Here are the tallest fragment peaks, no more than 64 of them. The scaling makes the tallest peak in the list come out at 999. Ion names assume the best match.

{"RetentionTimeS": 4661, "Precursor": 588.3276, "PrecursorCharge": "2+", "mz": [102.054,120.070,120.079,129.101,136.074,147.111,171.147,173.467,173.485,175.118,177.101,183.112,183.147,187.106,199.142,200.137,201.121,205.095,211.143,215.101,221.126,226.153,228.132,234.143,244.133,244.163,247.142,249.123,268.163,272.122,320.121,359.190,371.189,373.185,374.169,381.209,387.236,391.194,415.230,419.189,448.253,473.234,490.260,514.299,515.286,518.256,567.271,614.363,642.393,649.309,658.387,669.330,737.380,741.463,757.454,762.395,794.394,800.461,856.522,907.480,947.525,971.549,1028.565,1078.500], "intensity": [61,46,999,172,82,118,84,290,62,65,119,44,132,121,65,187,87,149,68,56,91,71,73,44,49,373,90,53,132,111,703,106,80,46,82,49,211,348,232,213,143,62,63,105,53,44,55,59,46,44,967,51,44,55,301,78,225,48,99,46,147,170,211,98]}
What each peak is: 147.111 (y(1)), 244.163 (y(2)), 448.253 (y(4)), 658.387 (y(6)), 757.454 (y(7)), 856.522 (y(8)), 971.549 (y(9)), 1028.565 (y(10)), 205.095 (b(2)), 320.121 (b(3)), 419.189 (b(4)), 518.256 (b(5)), 129.101 (y(1)-H2O), 226.153 (y(2)-H2O), 177.101 (a(2)), 391.194 (a(4)), 490.260 (a(5)), 171.147 (VV-CO internal), 183.147 (PL-CO internal), 187.106 (DV-CO internal), 199.142 (VV internal), 211.143 (PL internal), 215.101 (DV internal), 268.163 (PLG internal), 272.122 (GDV internal), 371.189 (GDVV internal), 415.230 (PLGF internal), 120.079 (imm(F))
Proposed peptides: {"FGDVVPLGFPK": 0.99}
Modifications: none
Calculated mass: 1174.6386 Da
Explained intensity: 68%
Bonds covered: 8 of 10
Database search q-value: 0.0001
Source protein: Cytochrome P450 2J2-like protein (ROHU_022302, A0A498MRP4)
Protein positions: 362-372
Species: Labeo rohita
Measured neutral mass: 1174.641 Da
Probably mixed in: LDKEYLPIGGLADFSK, charge 3, m/z 589.32; its peaks: 234.143 (y(2)), 381.209 (y(3)), 567.271 (y(5)), 649.309 (b(5)), 737.380 (y(7)), 762.395 (b(6)), 794.394 (y(8)), 907.480 (y(9))

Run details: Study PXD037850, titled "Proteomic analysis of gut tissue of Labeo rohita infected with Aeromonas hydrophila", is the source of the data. Species: Labeo rohita. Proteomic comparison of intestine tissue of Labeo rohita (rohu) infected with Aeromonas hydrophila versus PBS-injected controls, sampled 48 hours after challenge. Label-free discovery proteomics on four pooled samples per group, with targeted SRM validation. The sample: material: intestine tissue; treatment: vehicle (PBS injection); time: 48 hours post infection. Protease for the digest: trypsin. Mass spectrometer: Orbitrap Fusion. Fragmentation method: HCD.